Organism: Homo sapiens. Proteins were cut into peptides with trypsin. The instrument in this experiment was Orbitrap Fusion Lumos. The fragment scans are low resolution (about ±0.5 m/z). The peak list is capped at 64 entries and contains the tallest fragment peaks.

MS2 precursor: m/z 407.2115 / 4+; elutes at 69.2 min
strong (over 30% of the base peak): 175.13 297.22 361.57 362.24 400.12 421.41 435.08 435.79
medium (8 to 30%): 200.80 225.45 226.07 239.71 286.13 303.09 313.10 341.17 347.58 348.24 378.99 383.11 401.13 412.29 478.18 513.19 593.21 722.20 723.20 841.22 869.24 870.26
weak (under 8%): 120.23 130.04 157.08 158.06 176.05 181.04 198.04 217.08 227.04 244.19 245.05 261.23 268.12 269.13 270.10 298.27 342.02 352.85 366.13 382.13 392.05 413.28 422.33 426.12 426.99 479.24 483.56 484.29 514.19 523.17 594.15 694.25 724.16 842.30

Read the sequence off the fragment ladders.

Since the precursor at m/z 407.2115 has charge 4+, its neutral mass is 1624.817 Da.

In the y series, reading runs from the C-terminus and begins at water plus a proton (19.018):
y1 175.13: +156.11 = R
y2 303.09: +127.96 = K/Q
y3 400.12: +97.03 = P
y4 513.19: +113.07 = L/I
Subtracting the last y ion from MH+: 1112.63 = a gap, left open

b ladder (N-terminus first), start = proton (1.007):
b ion 341.17: +340.16 = a gap, left open
b ion 478.18: +137.01 = H
b ion 593.21: +115.03 = D
b ion 722.20: +128.99 = E
b ion 869.24: +147.04 = F

From b 869.24, y 513.19 and the neutral mass: 244.40 = a gap consistent with D + E, or F + P, or L/I + M, or M(+15.99) + P

From these steps alone: <340.16>HDEF<244.40>LP(K/Q)R. L stands for leucine or isoleucine, which have the same mass.

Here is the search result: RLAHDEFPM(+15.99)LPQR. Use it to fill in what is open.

340.16 = RLA (calculated 340.222)
244.40 = PM(+15.99) (calculated 244.088)
Whole peptide: calculated 1624.814 Da, measured 1624.817.

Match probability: 0.99
Assignments: y1-18 = 157.08, y1 = 175.13, y3^2 = 200.80, b4^2 = 239.71, y2-17 = 286.13, b5^2 = 297.22, y2 = 303.09, a3 = 313.10, b3 = 341.17, b6^2 = 361.57, y6^2 = 378.99, y3-18 = 382.13, y3-17 = 383.11, y3 = 400.12, y3+i = 401.13, b7^2 = 435.08, b4 = 478.18, b4+i = 479.24, b8^2 = 483.56, y4 = 513.19, y4+i = 514.19, b5 = 593.21, b5+i = 594.15, b6 = 722.20, b6+i = 723.20, b7 = 869.24, b7+i = 870.26